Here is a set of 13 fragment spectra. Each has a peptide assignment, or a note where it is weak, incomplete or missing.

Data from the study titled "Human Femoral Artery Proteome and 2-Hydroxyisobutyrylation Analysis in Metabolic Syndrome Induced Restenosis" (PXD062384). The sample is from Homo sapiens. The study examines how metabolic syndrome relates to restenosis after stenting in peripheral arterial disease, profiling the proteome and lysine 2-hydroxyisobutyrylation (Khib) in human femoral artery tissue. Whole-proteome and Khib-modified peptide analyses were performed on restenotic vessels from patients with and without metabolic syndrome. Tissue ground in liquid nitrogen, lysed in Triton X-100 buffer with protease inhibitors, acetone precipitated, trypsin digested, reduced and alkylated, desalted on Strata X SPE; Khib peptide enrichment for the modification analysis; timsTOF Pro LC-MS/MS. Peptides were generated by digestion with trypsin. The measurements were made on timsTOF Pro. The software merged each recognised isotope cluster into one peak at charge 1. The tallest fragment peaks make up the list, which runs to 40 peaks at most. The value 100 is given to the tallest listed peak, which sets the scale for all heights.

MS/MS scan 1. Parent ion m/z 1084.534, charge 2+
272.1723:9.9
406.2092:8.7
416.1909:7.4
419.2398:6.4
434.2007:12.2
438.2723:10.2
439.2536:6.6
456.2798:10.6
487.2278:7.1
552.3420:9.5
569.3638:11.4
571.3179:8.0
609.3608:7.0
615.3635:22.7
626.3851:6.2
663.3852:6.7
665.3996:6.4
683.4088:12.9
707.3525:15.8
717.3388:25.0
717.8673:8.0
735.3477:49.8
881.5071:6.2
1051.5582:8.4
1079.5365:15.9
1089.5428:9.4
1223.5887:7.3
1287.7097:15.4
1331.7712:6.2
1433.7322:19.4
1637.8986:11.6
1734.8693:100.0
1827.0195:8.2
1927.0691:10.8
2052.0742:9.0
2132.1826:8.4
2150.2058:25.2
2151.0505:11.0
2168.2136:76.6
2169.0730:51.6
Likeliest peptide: TFGGAPGFPLGSPLSS[+79.9663]PVFPR, probability 75%; or TFGGAPGFPLGSPLS[+79.9663]SPVFPR, probability 10%
These differ only in where the modification sits.
Species: Homo sapiens
What each peak is, assuming the first:
272.17 y2
406.21 a5
416.19 b5-H2O
419.24 y3
434.20 b5
615.36 y5
707.35 a8
717.34 b8-H2O
735.35 b8
1079.54 y9
1089.54 b12
1223.59 y11
1433.73 y13
1734.87 y16

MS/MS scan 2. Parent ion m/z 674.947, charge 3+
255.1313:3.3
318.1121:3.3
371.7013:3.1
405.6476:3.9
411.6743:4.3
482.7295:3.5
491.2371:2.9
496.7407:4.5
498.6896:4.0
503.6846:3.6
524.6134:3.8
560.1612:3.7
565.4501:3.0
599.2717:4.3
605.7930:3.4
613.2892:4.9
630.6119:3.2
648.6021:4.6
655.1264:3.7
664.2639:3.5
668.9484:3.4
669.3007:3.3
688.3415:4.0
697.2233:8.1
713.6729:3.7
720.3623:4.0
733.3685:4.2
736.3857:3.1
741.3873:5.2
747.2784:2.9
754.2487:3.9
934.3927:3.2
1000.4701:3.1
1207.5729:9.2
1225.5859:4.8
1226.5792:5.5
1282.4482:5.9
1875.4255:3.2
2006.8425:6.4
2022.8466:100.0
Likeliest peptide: C[+119.0041]HAEHTPEEEIDHTGAK, probability 35%
What each peak is:
491.24 y9-H2O++
503.68 b8-H2O++
560.16 b4
613.29 y11++
668.95 p-H2O+++
697.22 b5
741.39 y7
1207.57 y11-H2O
1225.59 y11
1226.58 y11 13C
1282.45 b10

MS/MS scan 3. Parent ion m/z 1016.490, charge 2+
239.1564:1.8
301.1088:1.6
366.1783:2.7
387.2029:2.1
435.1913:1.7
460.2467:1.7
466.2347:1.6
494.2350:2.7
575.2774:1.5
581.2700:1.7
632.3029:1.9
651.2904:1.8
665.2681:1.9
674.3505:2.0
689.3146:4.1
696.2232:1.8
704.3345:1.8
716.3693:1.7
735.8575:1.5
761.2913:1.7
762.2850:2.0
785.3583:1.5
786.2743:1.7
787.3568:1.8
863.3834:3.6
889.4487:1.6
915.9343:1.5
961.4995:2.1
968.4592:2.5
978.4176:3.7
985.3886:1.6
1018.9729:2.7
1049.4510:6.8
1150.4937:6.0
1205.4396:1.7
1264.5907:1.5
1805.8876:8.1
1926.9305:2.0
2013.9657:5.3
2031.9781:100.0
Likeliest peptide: N[+0.9840]LHQSGFSLSGTQVDEGVR, probability 85%
Theoretical neutral mass: 2030.9657 Da
Species: Homo sapiens
What each peak is:
366.18 b3
460.25 y4
494.24 b4
575.28 y5
581.27 b5
674.35 y6
785.36 b7
968.46 b9-NH3
2031.98 p

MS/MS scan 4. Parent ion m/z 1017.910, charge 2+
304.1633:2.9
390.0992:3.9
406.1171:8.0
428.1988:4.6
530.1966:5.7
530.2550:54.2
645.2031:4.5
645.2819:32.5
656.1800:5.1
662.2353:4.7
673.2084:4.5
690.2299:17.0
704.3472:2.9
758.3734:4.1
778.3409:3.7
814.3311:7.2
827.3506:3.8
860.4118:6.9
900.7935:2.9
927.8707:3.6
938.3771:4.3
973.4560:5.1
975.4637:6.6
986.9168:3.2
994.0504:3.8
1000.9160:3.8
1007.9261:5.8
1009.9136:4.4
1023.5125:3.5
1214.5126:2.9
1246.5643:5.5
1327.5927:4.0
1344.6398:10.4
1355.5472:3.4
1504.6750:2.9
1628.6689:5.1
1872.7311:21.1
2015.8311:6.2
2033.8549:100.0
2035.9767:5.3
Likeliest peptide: WN[+0.9840]DN[+0.9840]C[+57.0215]PSWNTIDPEER, probability 75%
What each peak is:
304.16 y2
530.26 y4
645.28 y5
758.37 y6
973.46 y8
1246.56 y10

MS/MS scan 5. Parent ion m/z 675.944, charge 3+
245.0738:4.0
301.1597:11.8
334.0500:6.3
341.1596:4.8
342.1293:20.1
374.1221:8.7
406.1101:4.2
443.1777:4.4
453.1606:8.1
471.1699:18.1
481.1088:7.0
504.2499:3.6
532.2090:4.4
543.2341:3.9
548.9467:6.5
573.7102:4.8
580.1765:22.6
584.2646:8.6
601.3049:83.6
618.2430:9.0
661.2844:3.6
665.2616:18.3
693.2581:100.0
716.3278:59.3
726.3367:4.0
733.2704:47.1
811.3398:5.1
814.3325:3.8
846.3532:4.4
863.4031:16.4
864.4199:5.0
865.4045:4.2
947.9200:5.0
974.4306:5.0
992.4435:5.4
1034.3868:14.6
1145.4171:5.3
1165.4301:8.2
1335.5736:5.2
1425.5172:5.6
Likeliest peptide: C[+119.0041]EEVIPDEEFDPQNSR, probability 85%
Theoretical neutral mass: 2024.8092 Da
Species: Homo sapiens
What each peak is:
301.16 y5++
334.05 b2-H2O
342.13 int. PDE
374.12 int. DEE
471.17 int. PDEE
481.11 b3
504.25 y4
580.18 b4
601.30 y5
618.24 int. PDEEF
665.26 a5
693.26 b5
716.33 y6
733.27 int. PDEEFD
863.40 y7
974.43 y8-H2O
992.44 y8
1034.39 b8
1145.42 b9-H2O
1425.52 b11

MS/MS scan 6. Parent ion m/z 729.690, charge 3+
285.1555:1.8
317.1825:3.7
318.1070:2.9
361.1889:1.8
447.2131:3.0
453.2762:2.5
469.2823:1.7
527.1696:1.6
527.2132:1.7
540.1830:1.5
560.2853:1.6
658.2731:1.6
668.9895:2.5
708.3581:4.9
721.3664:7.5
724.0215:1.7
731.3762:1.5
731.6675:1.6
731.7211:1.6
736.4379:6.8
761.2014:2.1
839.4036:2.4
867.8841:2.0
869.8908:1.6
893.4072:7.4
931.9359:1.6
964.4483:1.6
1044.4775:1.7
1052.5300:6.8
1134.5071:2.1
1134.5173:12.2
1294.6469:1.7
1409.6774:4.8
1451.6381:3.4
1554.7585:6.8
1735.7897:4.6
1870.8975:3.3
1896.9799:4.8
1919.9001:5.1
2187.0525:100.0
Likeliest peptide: GPLGKP[+15.9949]GLP[+15.9949]GM[+15.9949]P[+15.9949]GADGPP[+15.9949]GHP[+15.9949]GK, probability 35%
What each peak is:
317.18 y3
361.19 y7++
447.21 y9++
453.28 b5
708.36 p-CH4SO+++
721.37 y7
724.02 p-NH3+++
736.44 b8
867.88 y18++
893.41 y9
931.94 y19++
964.45 y10
1134.52 y12
1294.65 b14
1409.68 b15
1451.64 y15
1870.90 b20
1919.90 y20
2187.05 p

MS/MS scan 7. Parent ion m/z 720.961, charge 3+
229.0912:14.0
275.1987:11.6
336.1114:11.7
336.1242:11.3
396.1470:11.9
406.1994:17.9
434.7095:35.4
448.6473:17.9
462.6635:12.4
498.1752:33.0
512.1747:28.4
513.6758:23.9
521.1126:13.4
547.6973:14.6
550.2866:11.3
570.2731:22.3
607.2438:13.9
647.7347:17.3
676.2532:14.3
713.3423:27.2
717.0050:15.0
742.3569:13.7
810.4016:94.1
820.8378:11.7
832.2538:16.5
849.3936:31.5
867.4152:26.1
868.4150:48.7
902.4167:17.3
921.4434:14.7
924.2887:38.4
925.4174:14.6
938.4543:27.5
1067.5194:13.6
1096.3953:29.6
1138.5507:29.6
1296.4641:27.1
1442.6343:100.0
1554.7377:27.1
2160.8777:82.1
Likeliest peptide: C[+119.0041]HC[+57.0215]SPGYVAEAGPPHC[+57.0215]TAK, probability 40%
What each peak is:
512.17 b8++
547.70 b9++
647.73 b11++
676.25 b12++
713.34 y6
810.40 y7
849.39 y8-H2O
867.42 y8
924.29 b7
938.45 y9
1138.55 y11
1554.74 y15
2160.88 p

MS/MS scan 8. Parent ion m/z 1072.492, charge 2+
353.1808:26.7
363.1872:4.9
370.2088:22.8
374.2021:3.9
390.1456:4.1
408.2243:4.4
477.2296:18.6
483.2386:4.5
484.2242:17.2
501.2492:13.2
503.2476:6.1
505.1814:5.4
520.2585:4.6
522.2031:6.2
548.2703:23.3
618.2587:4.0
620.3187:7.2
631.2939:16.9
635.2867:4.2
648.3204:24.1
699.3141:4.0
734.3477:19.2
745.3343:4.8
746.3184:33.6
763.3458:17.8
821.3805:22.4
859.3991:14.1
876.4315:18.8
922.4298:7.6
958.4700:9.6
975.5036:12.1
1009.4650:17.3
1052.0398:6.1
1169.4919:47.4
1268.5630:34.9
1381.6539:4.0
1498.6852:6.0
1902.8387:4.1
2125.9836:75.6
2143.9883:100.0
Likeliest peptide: QLQMFDIVC[+57.0215]STSWANTDK, probability 99%
Theoretical neutral mass: 2142.9714 Da
Species: Homo sapiens
Peptide ends: one end was not made by the enzyme
What each peak is:
353.18 b3-NH3
363.19 y3
370.21 b3
477.23 y4
483.24 b4-H2O
484.22 b4-NH3
501.25 b4
520.26 int. LQMF
522.20 int. QMFD
548.27 y5
631.29 b5-NH3
648.32 b5
734.35 y6
745.33 b6-H2O
746.32 b6-NH3
763.35 b6
821.38 y7
859.40 b7-NH3
876.43 b7
922.43 y8
958.47 b8-NH3
975.50 b8
1009.47 y9
1169.49 y10
1268.56 y11
1381.65 y12
1902.84 y16
2143.99 p

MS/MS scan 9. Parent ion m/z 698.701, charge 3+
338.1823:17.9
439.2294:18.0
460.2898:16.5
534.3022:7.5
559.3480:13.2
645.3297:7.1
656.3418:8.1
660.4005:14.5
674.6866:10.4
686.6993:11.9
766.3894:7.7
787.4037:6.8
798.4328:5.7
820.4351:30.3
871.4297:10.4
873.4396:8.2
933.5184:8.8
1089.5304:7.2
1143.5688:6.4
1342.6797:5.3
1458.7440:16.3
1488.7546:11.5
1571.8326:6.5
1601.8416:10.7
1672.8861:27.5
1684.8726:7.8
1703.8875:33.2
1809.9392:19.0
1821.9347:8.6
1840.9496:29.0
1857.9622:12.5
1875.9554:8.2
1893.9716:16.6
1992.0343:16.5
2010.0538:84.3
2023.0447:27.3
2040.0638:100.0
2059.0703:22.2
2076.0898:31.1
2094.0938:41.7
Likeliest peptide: SLHTLFGDK[+162.0528]LC[+57.0215]TVATLR, probability 90%
Theoretical neutral mass: 2093.0827 Da
Species: Homo sapiens
What each peak is:
338.18 b3
439.23 b4
460.29 y4
534.30 b5-H2O
660.40 y6
820.44 y7
871.43 b8
933.52 y8
1143.57 b9-H2O
1875.96 y15-H2O
1893.97 y15
2094.09 p

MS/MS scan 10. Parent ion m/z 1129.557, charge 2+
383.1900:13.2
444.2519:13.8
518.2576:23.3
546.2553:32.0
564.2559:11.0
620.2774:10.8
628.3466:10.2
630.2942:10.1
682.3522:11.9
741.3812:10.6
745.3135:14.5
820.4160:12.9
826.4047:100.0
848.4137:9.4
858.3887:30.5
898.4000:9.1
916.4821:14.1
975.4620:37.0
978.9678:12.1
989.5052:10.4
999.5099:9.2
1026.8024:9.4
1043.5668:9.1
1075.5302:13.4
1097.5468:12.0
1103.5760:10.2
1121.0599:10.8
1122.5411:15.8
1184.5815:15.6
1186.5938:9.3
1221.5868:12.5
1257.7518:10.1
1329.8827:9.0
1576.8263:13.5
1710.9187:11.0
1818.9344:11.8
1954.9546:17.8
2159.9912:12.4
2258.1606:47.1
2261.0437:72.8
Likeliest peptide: EVTSDSGSIVVSGLTPGVEYVY, probability 60%
What each peak is:
383.19 int. PGVE
546.26 int. PGVEY
745.31 b8-H2O
826.40 y7
858.39 b9-H2O
975.46 b10
1097.55 y10
1121.06 p-NH3++
1184.58 y11

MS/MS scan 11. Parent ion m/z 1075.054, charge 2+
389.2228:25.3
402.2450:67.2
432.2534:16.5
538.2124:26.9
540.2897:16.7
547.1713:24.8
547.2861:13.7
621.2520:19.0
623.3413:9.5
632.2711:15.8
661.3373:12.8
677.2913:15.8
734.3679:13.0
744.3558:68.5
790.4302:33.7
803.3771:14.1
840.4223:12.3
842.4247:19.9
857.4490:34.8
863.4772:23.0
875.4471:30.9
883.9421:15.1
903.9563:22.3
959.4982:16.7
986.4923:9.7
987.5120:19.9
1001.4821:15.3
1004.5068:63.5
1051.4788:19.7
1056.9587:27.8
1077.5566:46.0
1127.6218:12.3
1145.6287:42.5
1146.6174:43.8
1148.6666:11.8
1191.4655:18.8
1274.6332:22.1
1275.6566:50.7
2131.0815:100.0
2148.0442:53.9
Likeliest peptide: FLQASNTIEPGQQSFVQVR, probability 85%
Theoretical neutral mass: 2148.0964 Da
Species: Homo sapiens
Peptide ends: one end was not made by the enzyme
What each peak is:
389.22 b3
402.25 y3
547.29 b5
661.34 b6
744.36 b7-H2O
857.45 b8-H2O
863.48 y7
875.45 b8
986.49 b9-H2O
1004.51 b9
1145.63 y10
1274.63 y11

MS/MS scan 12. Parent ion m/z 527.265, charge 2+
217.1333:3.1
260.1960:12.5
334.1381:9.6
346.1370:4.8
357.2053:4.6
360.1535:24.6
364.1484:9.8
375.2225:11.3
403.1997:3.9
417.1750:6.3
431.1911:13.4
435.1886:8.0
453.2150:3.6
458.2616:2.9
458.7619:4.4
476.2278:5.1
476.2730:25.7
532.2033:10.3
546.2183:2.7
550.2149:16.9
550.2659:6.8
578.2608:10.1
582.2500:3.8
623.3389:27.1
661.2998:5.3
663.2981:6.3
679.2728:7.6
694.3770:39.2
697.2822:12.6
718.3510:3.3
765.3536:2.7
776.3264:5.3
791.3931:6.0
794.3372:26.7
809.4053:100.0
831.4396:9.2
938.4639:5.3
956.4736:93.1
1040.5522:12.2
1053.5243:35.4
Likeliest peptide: PFDAFTDLK, probability 90%
Theoretical neutral mass: 1052.5179 Da
What each peak is:
217.13 a2
260.20 y2
334.14 int. FDA
346.14 int. FTD-H2O
360.15 b3
364.15 int. FTD
375.22 y3
403.20 a4
431.19 b4
435.19 int. DAFT
458.26 y4-H2O
476.27 y4
550.27 a5
578.26 b5
623.34 y5
661.30 b6-H2O
694.38 y6
776.33 b7-H2O
791.39 y7-H2O
794.34 b7
809.41 y7
938.46 y8-H2O
956.47 y8
1053.52 p

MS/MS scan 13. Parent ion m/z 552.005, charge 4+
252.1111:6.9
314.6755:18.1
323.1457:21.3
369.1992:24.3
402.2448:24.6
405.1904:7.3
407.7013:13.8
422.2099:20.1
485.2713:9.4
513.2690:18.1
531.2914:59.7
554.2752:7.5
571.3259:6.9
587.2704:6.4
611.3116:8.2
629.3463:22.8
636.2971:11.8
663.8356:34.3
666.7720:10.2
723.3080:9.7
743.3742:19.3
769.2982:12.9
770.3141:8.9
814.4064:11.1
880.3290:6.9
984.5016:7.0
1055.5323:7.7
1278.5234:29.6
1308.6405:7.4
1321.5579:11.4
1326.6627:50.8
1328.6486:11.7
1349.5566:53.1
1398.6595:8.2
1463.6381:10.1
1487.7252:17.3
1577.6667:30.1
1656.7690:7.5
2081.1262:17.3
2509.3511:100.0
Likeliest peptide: NHAVVC[+57.0215]QGC[+57.0215]HN[+0.9840]AIDPEVQR, probability 55%; or NHAVVC[+57.0215]Q[+0.9840]GC[+57.0215]HNAIDPEVQR, probability 35%
These differ only in where the modification sits.
Species: Homo sapiens
What each peak is, assuming the first:
252.11 b2
314.68 y5++
323.15 b3
402.24 y3
405.19 b7++
422.21 b4
531.29 y4
611.31 y5-NH3
666.77 b12-NH3++
723.31 b13-NH3++
743.37 y6
1278.52 b11
1321.56 a12
1349.56 b12
1577.67 b14